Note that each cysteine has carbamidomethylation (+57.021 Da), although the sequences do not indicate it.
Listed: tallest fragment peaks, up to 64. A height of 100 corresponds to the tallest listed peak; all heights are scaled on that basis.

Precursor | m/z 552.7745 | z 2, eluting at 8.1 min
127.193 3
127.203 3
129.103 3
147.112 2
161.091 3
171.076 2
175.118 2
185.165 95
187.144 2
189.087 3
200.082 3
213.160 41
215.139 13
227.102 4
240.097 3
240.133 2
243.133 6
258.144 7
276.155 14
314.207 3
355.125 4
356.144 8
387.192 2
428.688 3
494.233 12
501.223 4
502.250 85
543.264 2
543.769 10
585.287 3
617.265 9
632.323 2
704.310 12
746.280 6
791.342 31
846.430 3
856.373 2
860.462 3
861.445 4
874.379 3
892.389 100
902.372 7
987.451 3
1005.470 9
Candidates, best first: {"VLTSSDPEEK": "almost certain, 99%"}
Mods: none; Formula: C46H77N11O20; Monoisotopic mass: 1103.5346 Da; Error: -0.2 ppm; Intensity explained: 86%; Measured neutral mass: 1103.534 Da; Order not shown by the fragments: S5-D6, P7-E8
Fragment matches: 147.112 (y1 +K) | 276.155 (y2 +E) | 502.250 (y4 +PE) | 704.310 (y6 +SD) | 791.342 (y7 +S) | 892.389 (y8 +T) | 1005.470 (y9 +L) | 213.160 (b2 +VL) | 314.207 (b3 +T) | 129.103 (y1-H2O) | 258.144 (y2-H2O) | 874.379 (y8-H2O) | 494.233 (y9-H2O 2+) | 585.287 (b6-H2O) | 185.165 (a2) | 543.769 (precursor-H2O 2+) | 161.091 (TS-CO internal) | 171.076 (TS-H2O internal) | 187.144 (LT-CO internal) | 189.087 (TS internal) | 215.139 (LT internal) | 227.102 (PE internal) | 356.144 (PEE internal)

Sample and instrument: Enzyme used for proteolysis: trypsin. Fragmentation mode: HCD.